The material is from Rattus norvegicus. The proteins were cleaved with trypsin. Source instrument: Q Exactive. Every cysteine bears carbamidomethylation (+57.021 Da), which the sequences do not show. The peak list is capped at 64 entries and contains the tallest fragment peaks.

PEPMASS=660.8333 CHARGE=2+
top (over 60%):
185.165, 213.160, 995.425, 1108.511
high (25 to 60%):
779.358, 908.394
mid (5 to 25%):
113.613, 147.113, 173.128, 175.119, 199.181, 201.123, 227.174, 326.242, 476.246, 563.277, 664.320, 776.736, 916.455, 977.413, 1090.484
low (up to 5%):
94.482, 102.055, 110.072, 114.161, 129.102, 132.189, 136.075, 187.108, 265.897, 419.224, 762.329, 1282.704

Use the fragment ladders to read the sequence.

Precursor m/z 660.8333 at 2+ works out to 1319.652 Da neutral mass.

y ladder as read from the C-terminus, with water plus a proton (19.018) as the base:
y1 147.113: +128.095 = K
y(n) 419.224: +272.111 = a gap, not read here
y(n) 476.246: +57.022 = G
y(n) 563.277: +87.031 = S
y(n) 664.320: +101.043 = T
y(n) 779.358: +115.038 = D
y(n) 908.394: +129.036 = E
y(n) 995.425: +87.031 = S
y(n) 1108.511: +113.086 = L/I
MH+ exceeds the last y ion by 212.15, corresponding to a gap that fits L/I + V (order open)

b series | from N-terminus | start H+ (1.007):
b2 213.160: +212.153 = a gap that fits L/I + V (order open)
b3 326.242: +113.082 = L/I

That gives {212.153}LSEDTSG{272.111}K; these steps do not settle the rest. L is written for L/I.

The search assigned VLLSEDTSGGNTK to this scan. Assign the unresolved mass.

VL accounts for the 212.153 gap (calc. 212.152).
GNT accounts for the 272.111 gap (calc. 272.112).
The peptide's calculated mass is 1319.657 Da.

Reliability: 99%
Fragment matches: 147.11 y1; 419.22 y4; 476.25 y5; 563.28 y6; 664.32 y7; 779.36 y8; 908.39 y9; 995.43 y10; 1108.51 y11; 213.16 b2; 326.24 b3; 129.10 y1-H2O; 762.33 y8-NH3; 977.41 y10-H2O; 185.17 a2; 173.13 internal LS-CO; 199.18 internal LL-CO; 201.12 internal LS; 227.17 internal LL; 102.06 imm(E)